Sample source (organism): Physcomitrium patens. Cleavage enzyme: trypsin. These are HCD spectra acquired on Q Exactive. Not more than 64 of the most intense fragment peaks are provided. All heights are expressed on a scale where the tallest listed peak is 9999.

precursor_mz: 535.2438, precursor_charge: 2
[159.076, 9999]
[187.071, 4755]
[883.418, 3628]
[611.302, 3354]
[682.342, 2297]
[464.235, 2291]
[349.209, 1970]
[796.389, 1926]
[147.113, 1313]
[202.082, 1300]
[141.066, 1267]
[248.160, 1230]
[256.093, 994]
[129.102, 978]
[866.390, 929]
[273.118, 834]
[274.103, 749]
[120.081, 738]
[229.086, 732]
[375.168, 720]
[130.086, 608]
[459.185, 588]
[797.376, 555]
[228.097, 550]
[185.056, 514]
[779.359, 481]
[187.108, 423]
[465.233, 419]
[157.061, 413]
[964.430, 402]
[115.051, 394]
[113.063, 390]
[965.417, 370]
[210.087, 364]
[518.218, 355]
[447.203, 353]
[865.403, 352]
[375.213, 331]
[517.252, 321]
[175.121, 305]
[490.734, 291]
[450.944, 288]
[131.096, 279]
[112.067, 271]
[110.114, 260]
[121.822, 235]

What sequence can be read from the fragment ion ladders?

At charge 2+, a precursor m/z of 535.2438 gives a neutral mass of 1068.473 Da.

In the y series, reading runs from the C-terminus and begins at water plus a proton (19.018):
y1 147.113: +128.095 = K
y2 248.160: +101.047 = T
y3 349.209: +101.049 = T
y4 464.235: +115.026 = D
y5 611.302: +147.067 = F
y6 682.342: +71.040 = A
y7 796.389: +114.047 = N
y8 883.418: +87.029 = S
From the last y ion up to MH+: 186.06 = tentatively W, or A + D, or E + G, order unknown

b ions, from the N-terminus, starting at a proton (1.007):
b? 187.071: +186.064 = tentatively W, or A + D, or E + G, order unknown
b? 274.103: +87.032 = S
b? 459.185: +185.082 = tentatively A + N, or G + Q, order unknown

Sequence with mass gaps: <gap 186.064>SNAFDTTK.

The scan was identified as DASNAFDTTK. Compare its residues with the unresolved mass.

DA accounts for the 186.064 gap (calc. 186.064).
Whole peptide: calculated 1068.472 Da, measured 1068.473.

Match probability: 99%
Assignments: 147.113 -> y1; 248.160 -> y2; 349.209 -> y3; 464.235 -> y4; 611.302 -> y5; 682.342 -> y6; 796.389 -> y7; 883.418 -> y8; 187.071 -> b2; 274.103 -> b3; 459.185 -> b5; 129.102 -> y1-18; 130.086 -> y1-17; 779.359 -> y7-17; 865.403 -> y8-18; 866.390 -> y8-17; 256.093 -> b3-18; 159.076 -> a2; 202.082 -> internal-SN; 273.118 -> internal-ASN; 120.081 -> F immonium